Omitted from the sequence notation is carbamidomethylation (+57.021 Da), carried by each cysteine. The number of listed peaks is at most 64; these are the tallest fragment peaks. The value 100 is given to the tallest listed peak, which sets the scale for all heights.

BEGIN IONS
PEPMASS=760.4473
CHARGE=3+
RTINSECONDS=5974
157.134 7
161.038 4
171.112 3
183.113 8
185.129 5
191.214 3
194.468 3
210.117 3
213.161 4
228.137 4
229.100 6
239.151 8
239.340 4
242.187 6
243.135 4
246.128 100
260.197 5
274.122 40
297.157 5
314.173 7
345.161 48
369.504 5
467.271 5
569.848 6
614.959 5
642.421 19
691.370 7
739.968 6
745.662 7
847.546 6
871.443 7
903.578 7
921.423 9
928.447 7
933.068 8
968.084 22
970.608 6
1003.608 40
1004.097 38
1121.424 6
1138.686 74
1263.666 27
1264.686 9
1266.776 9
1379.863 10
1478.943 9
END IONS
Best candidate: CLAAGNTLVLKPAQVTPLTALK
Assignment confidence: 90%
Modified residues: only the fixed ones
Calculated monoisotopic mass: 2278.3083 Da
Error: +5.2 ppm
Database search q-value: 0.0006
Source protein: Mitochondrial 10-formyltetrahydrofolate dehydrogenase (Aldh1l2, Q8K009)
Location: 608-629
Measured neutral mass: 2278.320 Da
Specificity: one end was not made by the enzyme
Order not fixed by the main ion series: C1-L2, A4-L8, P12-T16, P17-A20, L21-K22
Ions assigned: 246.128 (a2); 1138.686 (y11); 345.161 (b3); 274.122 (b2); 1003.608 (y20^2+); 968.084 (y19^2+); 642.421 (y6); 1379.863 (y13); 1266.776 (y12); 1478.943 (y14); 157.134 (LA-28 internal); 739.968 (y14^2+); 242.187 (y2-18); 569.848 (y11^2+); 260.197 (y2); 297.157 (PAQ internal); 185.129 (LA internal); 213.161 (LV internal); 228.137 (QV internal)

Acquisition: This one is from Mus musculus. Sample details: strain: RENCA; tumor type: renal cancer; extract: membrane-enriched fraction. The proteins were cleaved with trypsin. Acquisition: HCD on Q Exactive.